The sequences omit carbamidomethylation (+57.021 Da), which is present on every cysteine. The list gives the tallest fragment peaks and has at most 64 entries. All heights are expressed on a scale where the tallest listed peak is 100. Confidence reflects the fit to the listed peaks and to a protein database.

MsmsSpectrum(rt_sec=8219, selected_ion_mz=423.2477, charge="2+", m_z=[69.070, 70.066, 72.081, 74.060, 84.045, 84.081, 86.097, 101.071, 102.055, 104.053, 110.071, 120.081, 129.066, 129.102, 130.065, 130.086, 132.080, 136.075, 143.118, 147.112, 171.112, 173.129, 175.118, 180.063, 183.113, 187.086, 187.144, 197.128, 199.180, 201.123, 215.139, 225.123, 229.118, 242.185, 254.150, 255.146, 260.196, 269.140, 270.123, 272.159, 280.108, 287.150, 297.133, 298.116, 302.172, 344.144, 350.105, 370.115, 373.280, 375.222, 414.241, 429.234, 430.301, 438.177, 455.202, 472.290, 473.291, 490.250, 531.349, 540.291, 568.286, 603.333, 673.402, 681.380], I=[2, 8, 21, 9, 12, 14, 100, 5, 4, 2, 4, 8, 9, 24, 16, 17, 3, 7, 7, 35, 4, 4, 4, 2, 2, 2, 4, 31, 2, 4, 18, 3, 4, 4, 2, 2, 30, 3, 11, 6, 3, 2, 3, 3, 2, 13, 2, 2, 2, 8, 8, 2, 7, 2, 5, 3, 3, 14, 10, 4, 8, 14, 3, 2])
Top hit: QWTGLLK (very high)
PTMs: none
Calculated mass: 844.4807 Da
Error: +0.2 ppm
Source protein: Phospholipid scramblase (plscr3b, Q6NY24)
Measured neutral mass: 844.481 Da
Assignments: 74.06 is T immonium; 84.05 is Q-NH3 immonium; 84.08 is K-NH3 immonium; 86.10 is L/I immonium; 101.07 is a1; 129.10 is y1-H2O; 130.09 is y1-NH3; 143.12 is internal GL-CO; 147.11 is y1; 171.11 is internal GL; 242.19 is y2-H2O; 254.15 is internal TGL-H2O; 260.20 is y2; 272.16 is internal TGL; 287.15 is a2; 297.13 is b2-H2O; 298.12 is b2-NH3; 373.28 is y3; 414.24 is precursor-H2O++; 430.30 is y4; 455.20 is b4-H2O; 531.35 is y5; 568.29 is b5-H2O

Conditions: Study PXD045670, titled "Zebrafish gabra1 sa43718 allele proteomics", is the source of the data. Taxon: Danio rerio. Experimental condition: material: whole brain homogenate. enzyme=trypsin. Instrument: Q Exactive.